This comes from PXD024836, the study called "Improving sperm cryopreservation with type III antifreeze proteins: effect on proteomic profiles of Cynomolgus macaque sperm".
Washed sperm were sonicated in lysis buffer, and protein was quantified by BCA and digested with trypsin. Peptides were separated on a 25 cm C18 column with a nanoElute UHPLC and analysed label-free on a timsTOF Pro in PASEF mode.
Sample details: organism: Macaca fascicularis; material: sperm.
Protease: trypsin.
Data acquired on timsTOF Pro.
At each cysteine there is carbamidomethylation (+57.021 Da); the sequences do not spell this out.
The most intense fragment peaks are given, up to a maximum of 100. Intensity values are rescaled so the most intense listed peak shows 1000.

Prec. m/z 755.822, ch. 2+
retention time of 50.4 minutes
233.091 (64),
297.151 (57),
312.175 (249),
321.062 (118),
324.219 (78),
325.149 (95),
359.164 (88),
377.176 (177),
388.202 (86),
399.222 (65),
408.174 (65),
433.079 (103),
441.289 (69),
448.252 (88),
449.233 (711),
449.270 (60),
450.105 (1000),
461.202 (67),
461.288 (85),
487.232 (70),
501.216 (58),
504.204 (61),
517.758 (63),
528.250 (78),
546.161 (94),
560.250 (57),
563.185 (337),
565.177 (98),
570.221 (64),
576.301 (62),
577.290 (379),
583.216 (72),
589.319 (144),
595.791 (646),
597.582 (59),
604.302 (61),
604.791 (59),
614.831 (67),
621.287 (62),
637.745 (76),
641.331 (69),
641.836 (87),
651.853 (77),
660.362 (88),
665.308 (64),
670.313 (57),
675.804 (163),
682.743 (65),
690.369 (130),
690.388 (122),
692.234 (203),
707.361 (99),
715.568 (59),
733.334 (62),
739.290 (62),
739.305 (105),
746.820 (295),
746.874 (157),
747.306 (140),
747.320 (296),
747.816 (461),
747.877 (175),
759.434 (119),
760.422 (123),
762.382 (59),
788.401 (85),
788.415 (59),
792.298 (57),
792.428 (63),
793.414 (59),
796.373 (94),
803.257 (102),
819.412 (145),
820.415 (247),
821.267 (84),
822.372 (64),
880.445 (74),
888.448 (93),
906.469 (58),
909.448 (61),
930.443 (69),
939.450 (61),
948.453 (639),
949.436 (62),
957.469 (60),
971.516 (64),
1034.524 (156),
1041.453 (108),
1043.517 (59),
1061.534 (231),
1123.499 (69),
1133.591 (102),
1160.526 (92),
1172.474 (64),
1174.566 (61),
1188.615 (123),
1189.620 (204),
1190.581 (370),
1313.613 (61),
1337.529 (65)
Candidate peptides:
#1 CCELEELQHHR (prob. 0.99)
PTMs: only the fixed ones | Molecular formula: C60H95N21O21S2 | Monoisotopic mass: 1509.6453 Da | Matched intensity: 50% | Bond coverage: 9 of 10 | Cleavage: one end was not made by the enzyme | Order not fixed by the main ion series: H10-R11
Peak annotations: 312.175: y2, 321.062: b2, 449.233: y3, 450.105: b3, 501.216: internal ELEE, 563.185: b4, 577.290: y4, 595.791: y9^2, 675.804: y10^2, 690.369: y5, 692.234: b5, 746.820: prec-H2O^2, 747.320: prec-NH3^2, 747.816: prec-NH3^2 iso1, 803.257: b6-H2O, 819.412: y6, 821.267: b6, 930.443: y7-H2O, 948.453: y7, 1043.517: y8-H2O, 1061.534: y8, 1190.581: y9